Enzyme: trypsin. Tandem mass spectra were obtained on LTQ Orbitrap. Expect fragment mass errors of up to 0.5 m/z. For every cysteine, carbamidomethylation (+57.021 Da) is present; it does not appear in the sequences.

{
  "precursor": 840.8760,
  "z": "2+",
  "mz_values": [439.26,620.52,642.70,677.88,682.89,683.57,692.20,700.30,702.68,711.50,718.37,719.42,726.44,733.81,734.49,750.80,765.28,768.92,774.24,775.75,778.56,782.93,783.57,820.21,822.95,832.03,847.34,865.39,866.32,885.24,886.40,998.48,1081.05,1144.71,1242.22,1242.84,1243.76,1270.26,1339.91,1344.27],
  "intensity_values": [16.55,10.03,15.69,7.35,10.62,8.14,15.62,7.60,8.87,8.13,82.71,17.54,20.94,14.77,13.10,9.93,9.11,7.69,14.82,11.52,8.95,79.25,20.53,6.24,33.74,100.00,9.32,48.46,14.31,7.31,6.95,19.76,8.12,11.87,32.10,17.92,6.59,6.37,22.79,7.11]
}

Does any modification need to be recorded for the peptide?
Yes, it has oxidation on M6, phosphorylation on S8 and phosphorylation on S12.

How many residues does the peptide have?
It has 14 residues.

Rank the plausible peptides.
1. LSHTPM[+15.9949]IS[+79.9663]PPLS[+79.9663]PK - 98%

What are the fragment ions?
832.03 [p-H2O²⁺], 718.37 [y6], 865.39 [b8-H3PO4], 1242.22 [y10], 998.48 [y8], 719.42 [y6 13C], 439.26 [b4], 866.32 [b8-H3PO4 13C], 1144.71 [y10-H3PO4], 620.52 [y6-H3PO4], 778.56 [b7-H2O], 683.57 [b6], 700.30 [y6-H2O], 885.24 [y7]

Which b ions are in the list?
b4 and b6.